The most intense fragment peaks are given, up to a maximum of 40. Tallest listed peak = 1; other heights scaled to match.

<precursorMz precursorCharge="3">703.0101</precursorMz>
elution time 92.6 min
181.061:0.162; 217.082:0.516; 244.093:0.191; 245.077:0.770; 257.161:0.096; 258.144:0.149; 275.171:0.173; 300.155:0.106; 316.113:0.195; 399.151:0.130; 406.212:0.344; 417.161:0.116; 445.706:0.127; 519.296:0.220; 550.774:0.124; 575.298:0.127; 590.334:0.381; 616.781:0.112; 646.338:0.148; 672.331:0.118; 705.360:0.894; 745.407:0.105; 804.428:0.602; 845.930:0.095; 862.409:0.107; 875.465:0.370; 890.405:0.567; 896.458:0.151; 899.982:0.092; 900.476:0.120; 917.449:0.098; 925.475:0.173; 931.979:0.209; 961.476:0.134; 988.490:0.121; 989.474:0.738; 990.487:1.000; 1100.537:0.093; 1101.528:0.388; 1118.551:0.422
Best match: DEATVRM[Oxidation]AVQDAVDALMQK 99%
Modifications: oxidation on M7 | Precursor error: -0.0 ppm | Bonds covered: 14 of 18 | Protein: Ran GTPase-activating protein 1 (RANGAP1, P46060) | Protein positions: 482-500 | Species: Homo sapiens | Neutral mass: 2106.008 Da | Stretches of unproven order: D1-E2, V5-R6, M7-A8, Q18-K19
Peak labels:
- y2+, 275.171
- y3+, 406.212
- y4+, 519.296
- y5+, 590.334
- y6+, 705.360
- y7+, 804.428
- y8+, 875.465
- y9+, 990.487
- y10+, 1118.551
- y15++, 845.930
- y16++, 896.458
- y17++, 931.979
- b2+, 245.077
- b3+, 316.113
- b4+, 417.161
- b6+, 672.331
- b8+, 890.405
- b8++, 445.706
- b9+, 989.474
- b11++, 616.781
- y2-H2O+, 257.161
- y2-NH3+, 258.144
- y10-H2O+, 1100.537
- y10-NH3+, 1101.528
- y10-H2O++, 550.774
- y17-CH4SO++, 899.982
- b4-H2O+, 399.151
- b9-CH4SO+, 925.475
- a2+, 217.082
- a8+, 862.409
- a9+, 961.476
- int(QD), 244.093
- int(DAL), 300.155
- y17-CH4SO++ M+1, 900.476

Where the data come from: Taxonomy: Homo sapiens. Conditions of this sample: strain: U2OS; treatment: untreated; time: 0 h; extract: His10-SUMO-2 conjugate purification (denaturing). The proteins were cleaved with trypsin. Fragmentation used: HCD.